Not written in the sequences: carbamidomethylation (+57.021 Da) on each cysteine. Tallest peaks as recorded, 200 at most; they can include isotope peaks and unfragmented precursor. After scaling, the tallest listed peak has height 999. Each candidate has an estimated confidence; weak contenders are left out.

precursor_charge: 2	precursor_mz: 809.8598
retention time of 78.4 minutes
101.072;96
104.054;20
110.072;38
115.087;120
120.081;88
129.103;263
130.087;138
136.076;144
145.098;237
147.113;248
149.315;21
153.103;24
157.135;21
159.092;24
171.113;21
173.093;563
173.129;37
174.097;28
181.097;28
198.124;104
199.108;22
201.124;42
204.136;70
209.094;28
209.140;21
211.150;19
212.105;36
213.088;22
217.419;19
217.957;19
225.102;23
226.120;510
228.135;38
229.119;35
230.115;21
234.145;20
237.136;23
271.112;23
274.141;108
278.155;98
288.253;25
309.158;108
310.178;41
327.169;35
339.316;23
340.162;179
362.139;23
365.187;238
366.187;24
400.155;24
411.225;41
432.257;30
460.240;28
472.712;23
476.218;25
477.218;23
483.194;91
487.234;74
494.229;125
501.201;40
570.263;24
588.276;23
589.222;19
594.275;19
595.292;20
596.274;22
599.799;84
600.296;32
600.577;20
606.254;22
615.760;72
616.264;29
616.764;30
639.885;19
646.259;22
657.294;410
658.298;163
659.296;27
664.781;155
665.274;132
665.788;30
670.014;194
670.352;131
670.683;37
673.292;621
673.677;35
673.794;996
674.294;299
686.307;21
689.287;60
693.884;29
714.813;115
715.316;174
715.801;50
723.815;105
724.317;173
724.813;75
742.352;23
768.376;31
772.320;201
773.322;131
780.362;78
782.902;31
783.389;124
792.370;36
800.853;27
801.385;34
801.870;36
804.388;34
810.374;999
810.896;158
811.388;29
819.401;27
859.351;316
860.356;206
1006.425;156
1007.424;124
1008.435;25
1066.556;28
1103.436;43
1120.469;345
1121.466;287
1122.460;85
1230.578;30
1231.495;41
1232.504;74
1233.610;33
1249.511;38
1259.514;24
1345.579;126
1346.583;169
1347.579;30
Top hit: TATPQNFSN[Deamidated]YESMK 0.99
Error: +4.3 ppm
Backbone bonds with an ion: 11 of 13
Protein match: Acyl-coenzyme A synthetase ACSM3, mitochondrial (ACSM3, Q53FZ2)
Precursor neutral mass: 1617.705 Da
Order taken from the database: T1-A2, P4-Q5
Assignments:
Q immonium 101.072
M immonium 104.054
F immonium 120.081
y1-H2O 129.103
y1-NH3 130.087
Y immonium 136.076
a2 145.098
y1 147.113
internal-TP-CO 171.113
b2 173.093
b2 13C 174.097
internal-TP-H2O 181.097
internal-PQ-CO 198.124
internal-TP 199.108
internal-PQ 226.120
b3 274.141
y2 278.155
internal-TPQ-H2O 309.158
internal-TPQ 327.169
internal-PQN 340.162
y3 365.187
y3 13C 366.187
y4-H2O 476.218
internal-PQNF 487.234
y4 494.229
b6-NH3 596.274
y10-H2O(2+) 615.760
y10-H2O(2+) 13C 616.264
y10-H2O(2+) 13C2 616.764
y5 657.294
y5 13C 658.298
y5 13C2 659.296
y11-NH3(2+) 664.781
y11(2+) 673.292
y11(2+) 13C 673.794
y11(2+) 13C2 674.294
internal-PQNFSN[Deamidated] 689.287
y12-H2O(2+) 714.813
y12-H2O(2+) 13C 715.316
y12(2+) 723.815
y12(2+) 13C 724.317
y12(2+) 13C2 724.813
b7-H2O 742.352
y6 772.320
y6 13C 773.322
parent-H2O(2+) 800.853
y7 859.351
y7 13C 860.356
y8 1006.425
y8 13C 1007.424
y8 13C2 1008.435
y9-NH3 1103.436
y9 1120.469
y9 13C 1121.466
y9 13C2 1122.460
y10-NH3 1231.495
y11 1345.579
y11 13C 1346.583
y11 13C2 1347.579

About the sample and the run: In terms of species, the sample is from Homo sapiens. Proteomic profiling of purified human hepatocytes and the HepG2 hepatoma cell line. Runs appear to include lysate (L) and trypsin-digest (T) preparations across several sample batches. Cleaved with trypsin. Fragmentation = HCD.